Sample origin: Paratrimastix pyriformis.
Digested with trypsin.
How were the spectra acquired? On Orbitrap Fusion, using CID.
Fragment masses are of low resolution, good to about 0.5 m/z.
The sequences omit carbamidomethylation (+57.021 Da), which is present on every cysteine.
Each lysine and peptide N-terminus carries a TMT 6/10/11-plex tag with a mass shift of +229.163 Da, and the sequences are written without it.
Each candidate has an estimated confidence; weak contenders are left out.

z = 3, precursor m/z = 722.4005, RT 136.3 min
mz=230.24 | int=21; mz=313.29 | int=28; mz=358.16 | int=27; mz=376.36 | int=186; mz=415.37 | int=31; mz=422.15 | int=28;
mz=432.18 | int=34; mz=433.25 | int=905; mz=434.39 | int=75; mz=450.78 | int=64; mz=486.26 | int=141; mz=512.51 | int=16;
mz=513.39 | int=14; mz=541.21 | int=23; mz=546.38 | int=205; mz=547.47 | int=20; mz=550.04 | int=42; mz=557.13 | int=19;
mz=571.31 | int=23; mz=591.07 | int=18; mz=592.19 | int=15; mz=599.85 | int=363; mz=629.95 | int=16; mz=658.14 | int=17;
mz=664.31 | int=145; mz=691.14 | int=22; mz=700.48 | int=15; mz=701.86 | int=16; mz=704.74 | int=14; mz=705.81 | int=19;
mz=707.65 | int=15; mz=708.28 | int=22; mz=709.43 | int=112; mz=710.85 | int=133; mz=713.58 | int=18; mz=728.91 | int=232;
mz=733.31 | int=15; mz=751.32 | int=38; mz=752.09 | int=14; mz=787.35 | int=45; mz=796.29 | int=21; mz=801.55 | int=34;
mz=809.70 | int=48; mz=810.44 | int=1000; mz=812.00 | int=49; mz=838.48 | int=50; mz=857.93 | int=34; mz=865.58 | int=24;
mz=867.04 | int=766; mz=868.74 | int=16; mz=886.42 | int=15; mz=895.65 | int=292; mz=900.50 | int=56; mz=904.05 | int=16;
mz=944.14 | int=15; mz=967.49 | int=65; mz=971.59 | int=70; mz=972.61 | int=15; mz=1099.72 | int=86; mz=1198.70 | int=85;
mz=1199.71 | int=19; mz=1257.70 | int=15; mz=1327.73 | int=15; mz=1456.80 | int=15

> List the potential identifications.
AQAASELAQVEEYLGK, probability 99%

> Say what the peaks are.
376.36 y1; 433.25 y2; 546.38 y3; 709.43 y4; 838.48 y5; 967.49 y6; 571.31 b4; 787.35 b6; 900.50 b7; 450.78 b7 2+; 971.59 b8; 486.26 b8 2+; 1099.72 b9; 1198.70 b10; 599.85 b10 2+; 1327.73 b11; 664.31 b11 2+; 1456.80 b12; 728.91 b12 2+; 810.44 b13 2+; 867.04 b14 2+; 895.65 b15 2+; 415.37 y2-H2O; 541.21 b9-H2O 2+; 801.55 b13-H2O 2+; 857.93 b14-H2O 2+; 434.39 y2 M+1; 547.47 y3 M+1; 972.61 b8 M+1; 1199.71 b10 M+1

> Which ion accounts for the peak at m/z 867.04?
m/z 867.04: b14 2+, the first 14 residues (AQAASELAQVEEYL), charge 2+.